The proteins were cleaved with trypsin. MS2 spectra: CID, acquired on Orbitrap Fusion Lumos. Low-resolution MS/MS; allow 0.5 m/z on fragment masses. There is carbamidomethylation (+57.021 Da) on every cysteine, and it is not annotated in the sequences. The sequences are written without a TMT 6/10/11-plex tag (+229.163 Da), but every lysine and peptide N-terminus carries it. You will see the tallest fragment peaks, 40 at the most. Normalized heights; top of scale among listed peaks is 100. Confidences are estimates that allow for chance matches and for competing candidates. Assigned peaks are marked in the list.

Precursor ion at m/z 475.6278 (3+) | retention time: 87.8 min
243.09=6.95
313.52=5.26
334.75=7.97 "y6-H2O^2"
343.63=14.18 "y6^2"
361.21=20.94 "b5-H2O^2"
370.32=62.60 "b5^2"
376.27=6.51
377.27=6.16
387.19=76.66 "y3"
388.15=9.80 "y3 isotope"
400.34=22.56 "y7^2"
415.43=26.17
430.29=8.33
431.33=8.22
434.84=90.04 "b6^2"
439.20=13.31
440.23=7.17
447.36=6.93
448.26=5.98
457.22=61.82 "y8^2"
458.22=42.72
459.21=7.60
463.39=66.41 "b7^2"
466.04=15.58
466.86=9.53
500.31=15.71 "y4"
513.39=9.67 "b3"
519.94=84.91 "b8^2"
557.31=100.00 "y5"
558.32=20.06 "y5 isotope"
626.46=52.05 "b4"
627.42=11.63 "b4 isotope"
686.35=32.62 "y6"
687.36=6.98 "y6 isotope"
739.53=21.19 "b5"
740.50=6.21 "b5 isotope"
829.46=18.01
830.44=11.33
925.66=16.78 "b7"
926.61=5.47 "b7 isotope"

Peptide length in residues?
It has 11 residues.

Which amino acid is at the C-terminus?
Residue: arginine (R).

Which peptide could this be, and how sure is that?
LAVLIEGLPDR
Match confidence: very strong

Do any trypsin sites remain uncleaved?
The peptide contains none.

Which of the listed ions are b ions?
b3, b4, b5, b6, b7 and b8.

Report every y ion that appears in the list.
y3, y4, y5, y6, y7 and y8.

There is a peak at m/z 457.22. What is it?
The peak at m/z 457.22 is assigned to y8^2, which represents the last 8 residues (LIEGLPDR), charge 2+.